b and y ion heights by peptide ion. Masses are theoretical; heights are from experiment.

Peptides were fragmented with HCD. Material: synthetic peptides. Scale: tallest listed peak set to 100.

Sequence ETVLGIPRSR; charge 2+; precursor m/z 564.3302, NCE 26
{175.119, 24} y1
{231.098, 16} b2
{262.151, 5} y2
{314.698, 4} y5^2+
{330.166, 34} b3
{343.209, 9} y6^2+
{399.751, 24} y7^2+
{443.250, 11} b4
{449.285, 31} y8^2+
{499.809, 100} y9^2+
{515.305, 57} y4
{613.356, 8} b6
{628.389, 7} y5
{685.410, 51} y6
{798.494, 20} y7
{897.563, 5} y8
{953.541, 11} b9

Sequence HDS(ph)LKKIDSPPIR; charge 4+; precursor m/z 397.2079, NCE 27
{175.119, 11} y1
{193.132, 2} y3^2+
{241.658, 15} y4^2+
{253.093, 9} b2
{288.203, 10} y2
{368.841, 2} b9^3+
{385.256, 100} y3
{395.186, 7} b6^2+
{401.192, 4} b10^3+
{420.091, 2} b3
{451.728, 5} b7^2+
{482.309, 18} y4
{509.242, 3} b8^2+
{552.758, 16} b9^2+
{569.341, 6} y5
{661.271, 2} b5

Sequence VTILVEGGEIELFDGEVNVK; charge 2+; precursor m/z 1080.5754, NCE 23
{147.113, 18} y1
{314.207, 16} b3
{360.224, 24} y3
{427.292, 72} b4
{459.293, 22} y4
{526.360, 60} b5
{645.357, 22} y6
{655.403, 22} b6
{760.384, 61} y7
{898.488, 73} b9
{907.452, 83} y8
{923.975, 22} y17^2+
{980.517, 16} y18^2+
{1020.536, 59} y9
{1140.615, 19} b11
{1149.579, 81} y10
{1262.663, 50} y11
{1391.705, 22} y12
{1448.727, 17} y13
{1505.748, 100} y14
{1634.791, 25} y15

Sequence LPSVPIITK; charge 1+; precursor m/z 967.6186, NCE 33
{147.113, 2} y1
{211.144, 28} b2
{248.160, 8} y2
{298.176, 12} b3
{361.245, 16} y3
{397.245, 16} b4
{474.329, 2} y4
{494.297, 9} b5
{571.381, 100} y5
{607.381, 15} b6
{670.450, 5} y6
{720.465, 8} b7
{757.482, 4} y7
{821.513, 2} b8
{854.535, 8} y8

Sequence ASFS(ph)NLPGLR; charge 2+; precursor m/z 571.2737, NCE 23
{159.076, 6} b2
{175.119, 11} y1
{288.203, 2} y2
{345.224, 8} y3
{442.277, 100} y4
{492.239, 26} y8^2+
{535.755, 9} y9^2+
{555.361, 11} y5
{587.186, 2} b5
{669.404, 7} y6
{700.270, 16} b6
{836.403, 14} y7
{967.428, 3} b9
{983.471, 5} y8

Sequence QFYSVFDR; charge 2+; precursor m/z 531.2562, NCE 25
{175.119, 17} y1
{276.134, 23} b2
{290.146, 14} y2
{312.161, 1} y5^2+
{393.693, 23} y6^2+
{437.214, 97} y3
{439.198, 8} b3
{467.227, 2} y7^2+
{536.283, 51} y4
{623.315, 100} y5
{786.378, 90} y6
{933.446, 10} y7

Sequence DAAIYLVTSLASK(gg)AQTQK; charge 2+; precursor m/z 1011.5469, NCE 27
{147.113, 6} y1
{258.108, 44} b3
{371.193, 35} b4
{376.219, 18} y3
{504.278, 18} y4
{534.256, 49} b5
{575.315, 28} y5
{647.340, 49} b6
{746.408, 43} b7
{817.453, 18} y6
{826.454, 13} y14^2+
{847.456, 29} b8
{904.485, 55} y7
{954.033, 12} y17^2+
{975.522, 72} y8
{1088.606, 36} y9
{1175.638, 65} y10
{1276.686, 100} y11
{1375.754, 59} y12
{1488.838, 22} y13
{1651.901, 23} y14

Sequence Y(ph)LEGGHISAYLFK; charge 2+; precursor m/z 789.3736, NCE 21
{147.113, 70} y1
{294.181, 70} y2
{357.121, 59} b2
{407.265, 28} y3
{546.795, 47} y10^2+
{611.317, 100} y11^2+
{642.787, 15} b11^2+
{667.859, 23} y12^2+
{728.398, 72} y6
{737.265, 25} b6
{841.482, 20} y7
{850.349, 58} b7
{1008.419, 19} b9
{1035.562, 20} y9
{1092.584, 79} y10
{1171.482, 44} b10
{1284.566, 71} b11
{1431.634, 76} b12

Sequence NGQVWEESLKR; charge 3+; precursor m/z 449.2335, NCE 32
{172.072, 42} b2
{175.119, 59} y1
{208.653, 2} y3^2+
{252.169, 14} y4^2+
{300.130, 31} b3
{303.214, 20} y2
{316.690, 9} y5^2+
{381.211, 21} y6^2+
{399.199, 4} b4
{416.298, 13} y3
{474.251, 91} y7^2+
{503.330, 53} y4
{523.785, 32} y8^2+
{587.814, 1} y9^2+
{616.325, 7} y10^2+
{632.373, 77} y5
{761.415, 100} y6
{947.495, 50} y7
{1046.563, 8} y8